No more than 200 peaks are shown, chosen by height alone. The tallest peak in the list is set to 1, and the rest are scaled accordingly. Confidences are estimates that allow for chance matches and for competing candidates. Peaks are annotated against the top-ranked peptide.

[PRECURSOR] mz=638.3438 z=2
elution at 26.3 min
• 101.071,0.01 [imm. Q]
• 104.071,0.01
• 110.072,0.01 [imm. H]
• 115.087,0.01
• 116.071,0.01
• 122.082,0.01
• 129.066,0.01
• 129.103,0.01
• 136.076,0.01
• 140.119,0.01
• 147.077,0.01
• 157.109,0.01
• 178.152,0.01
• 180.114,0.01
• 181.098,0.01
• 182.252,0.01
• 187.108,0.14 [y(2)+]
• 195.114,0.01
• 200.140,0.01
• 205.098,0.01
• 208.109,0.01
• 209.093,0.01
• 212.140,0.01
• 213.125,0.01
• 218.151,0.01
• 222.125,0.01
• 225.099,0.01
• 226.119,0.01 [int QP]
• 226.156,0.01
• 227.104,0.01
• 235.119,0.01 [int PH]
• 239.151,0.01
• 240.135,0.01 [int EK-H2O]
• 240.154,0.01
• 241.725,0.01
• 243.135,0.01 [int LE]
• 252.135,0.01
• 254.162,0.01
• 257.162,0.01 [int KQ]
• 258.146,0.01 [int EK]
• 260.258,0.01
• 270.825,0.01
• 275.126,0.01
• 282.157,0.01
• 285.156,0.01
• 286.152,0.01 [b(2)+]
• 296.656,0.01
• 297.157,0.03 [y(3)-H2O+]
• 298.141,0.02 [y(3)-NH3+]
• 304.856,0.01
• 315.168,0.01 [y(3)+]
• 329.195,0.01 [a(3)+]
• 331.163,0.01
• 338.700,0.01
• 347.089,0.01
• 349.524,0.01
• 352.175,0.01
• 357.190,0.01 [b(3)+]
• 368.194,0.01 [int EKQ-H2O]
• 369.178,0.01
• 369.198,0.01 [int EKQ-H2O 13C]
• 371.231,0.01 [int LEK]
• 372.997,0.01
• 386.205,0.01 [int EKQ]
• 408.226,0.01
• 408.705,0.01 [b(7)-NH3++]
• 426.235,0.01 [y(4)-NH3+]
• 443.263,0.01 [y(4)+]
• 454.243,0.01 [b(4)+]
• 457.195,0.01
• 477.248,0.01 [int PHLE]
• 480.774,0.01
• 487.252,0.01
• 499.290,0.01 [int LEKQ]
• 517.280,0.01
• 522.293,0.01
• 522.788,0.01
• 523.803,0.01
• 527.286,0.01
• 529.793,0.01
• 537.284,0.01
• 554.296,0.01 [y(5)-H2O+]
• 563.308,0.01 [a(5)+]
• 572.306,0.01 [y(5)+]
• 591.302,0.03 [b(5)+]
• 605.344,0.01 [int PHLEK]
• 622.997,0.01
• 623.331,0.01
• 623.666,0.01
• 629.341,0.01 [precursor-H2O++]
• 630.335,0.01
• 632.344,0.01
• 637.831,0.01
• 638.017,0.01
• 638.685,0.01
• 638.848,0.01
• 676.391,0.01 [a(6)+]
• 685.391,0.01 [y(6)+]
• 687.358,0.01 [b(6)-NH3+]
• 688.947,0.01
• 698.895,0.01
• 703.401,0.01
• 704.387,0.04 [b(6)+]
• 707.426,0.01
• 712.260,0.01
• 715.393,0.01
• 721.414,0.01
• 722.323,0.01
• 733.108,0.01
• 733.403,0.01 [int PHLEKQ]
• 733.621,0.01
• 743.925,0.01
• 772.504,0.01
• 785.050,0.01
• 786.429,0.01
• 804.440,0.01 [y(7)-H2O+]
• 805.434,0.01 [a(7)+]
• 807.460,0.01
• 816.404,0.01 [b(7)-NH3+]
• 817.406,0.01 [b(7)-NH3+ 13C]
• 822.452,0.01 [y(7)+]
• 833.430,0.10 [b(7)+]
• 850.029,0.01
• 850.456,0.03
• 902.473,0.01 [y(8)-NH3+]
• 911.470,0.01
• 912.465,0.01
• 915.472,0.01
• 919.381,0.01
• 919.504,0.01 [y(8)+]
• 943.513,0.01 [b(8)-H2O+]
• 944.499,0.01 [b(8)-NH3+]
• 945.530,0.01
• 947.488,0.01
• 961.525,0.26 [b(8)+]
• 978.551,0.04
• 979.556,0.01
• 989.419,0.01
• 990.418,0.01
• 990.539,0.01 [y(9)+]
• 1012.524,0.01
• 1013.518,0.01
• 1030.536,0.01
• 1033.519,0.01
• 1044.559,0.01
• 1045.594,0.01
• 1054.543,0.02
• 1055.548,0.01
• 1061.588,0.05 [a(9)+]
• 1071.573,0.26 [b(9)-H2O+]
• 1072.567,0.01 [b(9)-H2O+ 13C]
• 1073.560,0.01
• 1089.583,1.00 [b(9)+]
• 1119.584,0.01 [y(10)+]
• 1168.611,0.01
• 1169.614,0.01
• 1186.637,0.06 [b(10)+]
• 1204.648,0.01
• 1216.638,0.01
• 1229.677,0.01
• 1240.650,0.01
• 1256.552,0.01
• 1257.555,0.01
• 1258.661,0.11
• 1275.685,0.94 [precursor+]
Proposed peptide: REAPHLEKQPA 0.99
Modified residues: none
Calculated monoisotopic mass: 1274.6731 Da
Precursor error: -0.1 ppm
Explained intensity: 88%
Bond coverage: 10 of 10
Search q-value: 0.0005
Neutral mass: 1274.673 Da
Order not shown by the fragments: none

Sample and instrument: Taxon: Homo sapiens. Conditions of this sample: strain: HCT116; material: colon cancer cells. No enzymatic digestion preceded the measurement of these peptides. Spectra were acquired on Orbitrap Fusion Lumos.